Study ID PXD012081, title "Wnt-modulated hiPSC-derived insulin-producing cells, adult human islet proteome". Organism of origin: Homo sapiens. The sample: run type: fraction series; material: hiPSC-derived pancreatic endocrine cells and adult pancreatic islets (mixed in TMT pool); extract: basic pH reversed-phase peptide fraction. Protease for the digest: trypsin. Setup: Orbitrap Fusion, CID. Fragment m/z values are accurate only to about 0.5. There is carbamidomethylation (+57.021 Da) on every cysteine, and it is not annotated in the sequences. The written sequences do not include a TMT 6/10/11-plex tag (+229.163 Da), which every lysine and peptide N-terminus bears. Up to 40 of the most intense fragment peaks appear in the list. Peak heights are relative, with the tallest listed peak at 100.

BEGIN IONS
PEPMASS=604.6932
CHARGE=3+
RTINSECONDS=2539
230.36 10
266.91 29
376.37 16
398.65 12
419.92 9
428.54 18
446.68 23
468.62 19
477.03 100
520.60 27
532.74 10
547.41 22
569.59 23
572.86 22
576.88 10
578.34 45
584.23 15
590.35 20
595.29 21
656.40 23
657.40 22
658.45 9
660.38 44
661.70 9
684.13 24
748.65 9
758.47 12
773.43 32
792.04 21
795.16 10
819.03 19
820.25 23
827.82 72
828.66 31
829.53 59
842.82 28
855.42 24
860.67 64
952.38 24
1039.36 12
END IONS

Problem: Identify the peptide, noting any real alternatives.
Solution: SETILSPPPEKR
Estimated confidence: high, 99%

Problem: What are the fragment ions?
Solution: 477.03 -> y6 2+ | 860.67 -> b6 | 660.38 -> b4 | 773.43 -> b5 | 266.91 -> y2 2+ | 520.60 -> y7 2+ | 684.13 -> y10 2+ | 855.42 -> y5 | 547.41 -> b3 | 428.54 -> y5 2+ | 758.47 -> y4 | 748.65 -> y11 2+

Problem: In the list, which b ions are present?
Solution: b3, b4, b5 and b6.